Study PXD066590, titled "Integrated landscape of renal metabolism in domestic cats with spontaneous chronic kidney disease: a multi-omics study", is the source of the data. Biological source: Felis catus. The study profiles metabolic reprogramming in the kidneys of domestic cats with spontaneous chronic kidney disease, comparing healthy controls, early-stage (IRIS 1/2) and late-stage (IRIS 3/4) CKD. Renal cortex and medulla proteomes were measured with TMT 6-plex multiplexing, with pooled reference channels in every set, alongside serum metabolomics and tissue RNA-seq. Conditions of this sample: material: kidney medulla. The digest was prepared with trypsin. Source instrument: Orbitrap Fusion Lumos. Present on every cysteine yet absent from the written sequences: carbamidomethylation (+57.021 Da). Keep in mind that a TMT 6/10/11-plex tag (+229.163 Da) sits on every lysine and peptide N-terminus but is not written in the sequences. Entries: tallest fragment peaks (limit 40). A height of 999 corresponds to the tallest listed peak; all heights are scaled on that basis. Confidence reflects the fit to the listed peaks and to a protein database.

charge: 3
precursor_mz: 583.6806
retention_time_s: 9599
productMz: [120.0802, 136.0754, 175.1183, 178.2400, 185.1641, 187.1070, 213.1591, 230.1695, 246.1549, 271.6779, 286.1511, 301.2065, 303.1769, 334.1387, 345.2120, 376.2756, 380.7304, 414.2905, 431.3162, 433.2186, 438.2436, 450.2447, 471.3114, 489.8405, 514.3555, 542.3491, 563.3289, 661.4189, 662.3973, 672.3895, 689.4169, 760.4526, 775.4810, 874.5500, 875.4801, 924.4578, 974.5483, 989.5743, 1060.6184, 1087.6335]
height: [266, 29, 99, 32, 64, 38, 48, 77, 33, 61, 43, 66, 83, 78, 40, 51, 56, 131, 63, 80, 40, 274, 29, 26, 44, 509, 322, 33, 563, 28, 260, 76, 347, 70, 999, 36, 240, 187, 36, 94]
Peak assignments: y1 +R 175.1183; y2 +A 246.1549; y3 +G 303.1769; y4 +F 450.2447; y5 +L 563.3289; y6 +V 662.3973; y7 +I 775.4810; y8 +V 874.5500; y9 +D 989.5743; y10 +A 1060.6184; b1 +A 301.2065; b2 +L 414.2905; b3 +Q 542.3491; b4 +F 689.4169; b5 +A 760.4526; b6 +D 875.4801; b7 +V 974.5483; b8 +I 1087.6335; y3-NH3 286.1511; y4-NH3 433.2186; b4-NH3 672.3895; a3 514.3555; a4 661.4189; VI-CO internal 185.1641; VI internal 213.1591; FAD internal 334.1387; imm. F 120.0802; tag ion 230.1695
Likeliest peptide: ALQFADVIVLFGAR
Estimated confidence: 99%
Chemical formula: C80[13C]4H134N19[15N]O20
Monoisotopic mass: 1748.0188 Da
Matched intensity: 91%
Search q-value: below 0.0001
From protein: 2-hydroxyacyl-CoA lyase (HACL1, A0ABI7ZXF7)
Taxon: Felis catus
Order not fixed by the main ion series: none